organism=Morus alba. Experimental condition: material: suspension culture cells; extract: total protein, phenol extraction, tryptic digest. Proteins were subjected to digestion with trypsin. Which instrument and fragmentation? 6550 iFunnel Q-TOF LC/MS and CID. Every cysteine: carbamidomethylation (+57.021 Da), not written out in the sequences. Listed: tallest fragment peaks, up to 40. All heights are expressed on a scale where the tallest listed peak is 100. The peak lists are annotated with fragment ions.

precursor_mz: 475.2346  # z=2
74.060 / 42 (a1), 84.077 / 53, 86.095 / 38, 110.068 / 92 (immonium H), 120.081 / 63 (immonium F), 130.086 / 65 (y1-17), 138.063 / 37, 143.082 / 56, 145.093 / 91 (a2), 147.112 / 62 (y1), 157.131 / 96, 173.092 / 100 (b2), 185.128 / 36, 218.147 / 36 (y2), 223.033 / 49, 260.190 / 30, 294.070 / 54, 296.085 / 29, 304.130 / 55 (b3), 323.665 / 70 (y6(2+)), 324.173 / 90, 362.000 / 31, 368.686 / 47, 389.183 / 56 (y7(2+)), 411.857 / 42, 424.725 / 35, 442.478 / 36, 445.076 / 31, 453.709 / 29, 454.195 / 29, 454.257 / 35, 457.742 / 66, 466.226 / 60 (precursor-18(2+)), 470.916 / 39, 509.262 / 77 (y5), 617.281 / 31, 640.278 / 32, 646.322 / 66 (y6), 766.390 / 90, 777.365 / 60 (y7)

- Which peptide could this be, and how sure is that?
  TAMHGFSAK - 0.99

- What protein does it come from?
  Inhibitor I9 domain-containing protein (L484_003889, W9S1E1, Morus notabilis), residues 64 to 72 (other genes whose proteins hold it: 1).

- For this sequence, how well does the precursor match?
  The m/z should be 475.2316 in theory, so the error is +6.2 ppm.